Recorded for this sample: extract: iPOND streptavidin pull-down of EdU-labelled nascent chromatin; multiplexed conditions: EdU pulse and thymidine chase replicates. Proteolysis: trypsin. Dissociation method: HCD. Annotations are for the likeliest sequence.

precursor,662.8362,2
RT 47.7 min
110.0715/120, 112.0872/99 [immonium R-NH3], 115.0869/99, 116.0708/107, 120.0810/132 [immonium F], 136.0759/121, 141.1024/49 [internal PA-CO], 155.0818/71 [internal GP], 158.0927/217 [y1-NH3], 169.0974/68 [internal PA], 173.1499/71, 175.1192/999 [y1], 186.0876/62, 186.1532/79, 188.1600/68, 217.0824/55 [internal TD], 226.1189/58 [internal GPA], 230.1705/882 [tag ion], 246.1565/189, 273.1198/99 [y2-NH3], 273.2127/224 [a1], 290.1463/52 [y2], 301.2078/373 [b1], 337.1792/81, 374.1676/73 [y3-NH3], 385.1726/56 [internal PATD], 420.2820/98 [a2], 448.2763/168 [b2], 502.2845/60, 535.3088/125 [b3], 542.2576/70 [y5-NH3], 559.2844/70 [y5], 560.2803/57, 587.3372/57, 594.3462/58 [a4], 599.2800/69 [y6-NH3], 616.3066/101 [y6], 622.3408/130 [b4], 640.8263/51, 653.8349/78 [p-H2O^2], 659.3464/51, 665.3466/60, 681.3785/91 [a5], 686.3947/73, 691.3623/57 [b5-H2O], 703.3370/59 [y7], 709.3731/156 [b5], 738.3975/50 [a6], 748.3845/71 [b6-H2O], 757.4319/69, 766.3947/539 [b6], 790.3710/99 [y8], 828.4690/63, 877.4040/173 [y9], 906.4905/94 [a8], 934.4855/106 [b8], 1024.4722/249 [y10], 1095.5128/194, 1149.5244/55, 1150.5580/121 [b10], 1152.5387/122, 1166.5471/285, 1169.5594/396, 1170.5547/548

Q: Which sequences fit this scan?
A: [TMT6plex]-AFSSSGPATDR
Est. probability: 0.99

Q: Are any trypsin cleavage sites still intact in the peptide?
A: No missed sites.

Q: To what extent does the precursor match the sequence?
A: Using the theoretical m/z of 662.8384, one obtains an error of -3.3 ppm.

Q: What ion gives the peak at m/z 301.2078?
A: Assignment for m/z 301.2078: b1, i.e. the first residue (A), charge 1+.

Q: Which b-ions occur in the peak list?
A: b1, b2, b3, b4, b5, b6, b8 and b10.